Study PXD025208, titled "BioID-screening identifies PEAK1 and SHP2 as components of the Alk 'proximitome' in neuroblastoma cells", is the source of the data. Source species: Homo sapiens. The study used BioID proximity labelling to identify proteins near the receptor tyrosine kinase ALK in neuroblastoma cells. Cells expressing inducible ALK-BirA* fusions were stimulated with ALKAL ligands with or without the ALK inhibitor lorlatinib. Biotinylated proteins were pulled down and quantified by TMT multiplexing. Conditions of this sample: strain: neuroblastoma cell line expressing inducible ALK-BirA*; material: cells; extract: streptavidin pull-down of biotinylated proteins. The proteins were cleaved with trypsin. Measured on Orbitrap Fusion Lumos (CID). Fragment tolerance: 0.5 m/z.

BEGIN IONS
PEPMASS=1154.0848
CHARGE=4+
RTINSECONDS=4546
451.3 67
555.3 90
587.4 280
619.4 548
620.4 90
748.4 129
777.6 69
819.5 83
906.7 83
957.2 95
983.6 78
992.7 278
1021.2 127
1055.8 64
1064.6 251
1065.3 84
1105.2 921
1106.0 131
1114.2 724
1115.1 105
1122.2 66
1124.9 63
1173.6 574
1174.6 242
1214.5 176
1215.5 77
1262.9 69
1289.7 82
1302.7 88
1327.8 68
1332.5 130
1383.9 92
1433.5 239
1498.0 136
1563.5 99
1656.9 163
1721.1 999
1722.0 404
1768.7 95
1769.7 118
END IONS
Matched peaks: 451.3 is y(1), 619.4 is y(3), 748.4 is y(4), 819.5 is y(5), 1173.6 is y(8), 587.4 is y(8)++, 1302.7 is y(9), 777.6 is b(8)++, 906.7 is b(10)++, 957.2 is b(11)++, 992.7 is b(12)++, 1021.2 is b(13)++, 1064.6 is b(14)++, 1114.2 is b(15)++, 1262.9 is b(18)++, 1383.9 is b(20)++, 1433.5 is b(21)++, 1498.0 is b(22)++, 1563.5 is b(23)++, 1721.1 is b(26)++, 1769.7 is b(27)++, 983.6 is b(12)-H2O++, 1055.8 is b(14)-H2O++, 620.4 is y(3) iso1, 1174.6 is y(8) iso1
Top hit: [+304.2071]-TEEQK[+304.2071]TEVEETAGSVPAEELVEMDAEPQEAEPAK[+304.2071]
Confidence in the match: almost certain, 99%
Alternatives: nothing close
Modifications: a TMTpro tag on the N-terminus, a TMTpro tag on K5 and a TMTpro tag on K34; Monoisotopic mass: 4612.3047 Da; Error: +1.2 ppm; Intensity explained: 68%; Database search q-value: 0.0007; Protein: A-kinase anchor protein 12 (AKAP12, Q02952); Precursor neutral mass: 4612.310 Da